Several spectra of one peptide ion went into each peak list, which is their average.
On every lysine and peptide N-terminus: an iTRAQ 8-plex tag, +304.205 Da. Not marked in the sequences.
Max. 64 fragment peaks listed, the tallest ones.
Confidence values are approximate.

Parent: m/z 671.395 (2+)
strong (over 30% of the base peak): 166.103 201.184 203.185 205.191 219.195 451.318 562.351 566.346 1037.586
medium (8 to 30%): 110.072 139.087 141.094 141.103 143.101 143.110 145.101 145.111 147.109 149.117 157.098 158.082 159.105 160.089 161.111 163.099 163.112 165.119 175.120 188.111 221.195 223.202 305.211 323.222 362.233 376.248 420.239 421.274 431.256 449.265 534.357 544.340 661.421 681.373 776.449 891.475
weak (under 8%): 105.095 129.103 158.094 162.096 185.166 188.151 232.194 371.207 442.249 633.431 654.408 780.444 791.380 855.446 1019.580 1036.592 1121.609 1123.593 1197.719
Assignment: GSLVN[Deamidated]DK 0.99
Intensity explained: 29%
Backbone bonds with an ion: 6 of 6
Taxon: Escherichia coli
Order not shown by the fragments: none
Interpreted peaks:
y1: 451.318
b3: 562.351
y2: 566.346
b2: 449.265
b5: 776.449
b4: 661.421
b1: 362.233
y3: 681.373
tag ion: 305.211
b6: 891.475
a3: 534.357
b2-18: 431.256
b3-18: 544.340
a2: 421.274
y4: 780.444
a4: 633.431

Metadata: Taxon: Escherichia coli. These are HCD spectra.